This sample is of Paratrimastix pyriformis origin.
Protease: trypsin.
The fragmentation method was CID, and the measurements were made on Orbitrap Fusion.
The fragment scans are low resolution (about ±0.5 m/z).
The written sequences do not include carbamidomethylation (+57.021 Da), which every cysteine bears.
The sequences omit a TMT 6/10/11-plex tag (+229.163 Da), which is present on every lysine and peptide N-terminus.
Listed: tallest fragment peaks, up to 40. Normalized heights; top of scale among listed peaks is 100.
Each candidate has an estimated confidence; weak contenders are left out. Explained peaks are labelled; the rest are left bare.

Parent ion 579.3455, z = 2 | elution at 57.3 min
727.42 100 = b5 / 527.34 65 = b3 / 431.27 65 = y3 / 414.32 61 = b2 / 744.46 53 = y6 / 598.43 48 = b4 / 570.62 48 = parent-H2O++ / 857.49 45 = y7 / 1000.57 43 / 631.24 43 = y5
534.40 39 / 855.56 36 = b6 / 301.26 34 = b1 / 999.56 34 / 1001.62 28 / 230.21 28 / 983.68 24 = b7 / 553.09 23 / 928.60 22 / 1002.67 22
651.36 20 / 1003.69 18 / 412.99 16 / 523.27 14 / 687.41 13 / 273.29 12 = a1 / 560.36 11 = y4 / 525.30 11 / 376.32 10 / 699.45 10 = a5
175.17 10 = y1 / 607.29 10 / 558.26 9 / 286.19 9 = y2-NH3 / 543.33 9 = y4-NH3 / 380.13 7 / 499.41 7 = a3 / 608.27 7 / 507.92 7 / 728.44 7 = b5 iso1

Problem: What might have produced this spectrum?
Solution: ALIAEQQR, probability 99%

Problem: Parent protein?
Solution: C2 domain-containing protein (PAPYR_7348, A0ABQ8UD42), residues 187 to 194.

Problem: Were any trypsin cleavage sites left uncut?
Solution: Missed cleavages: none.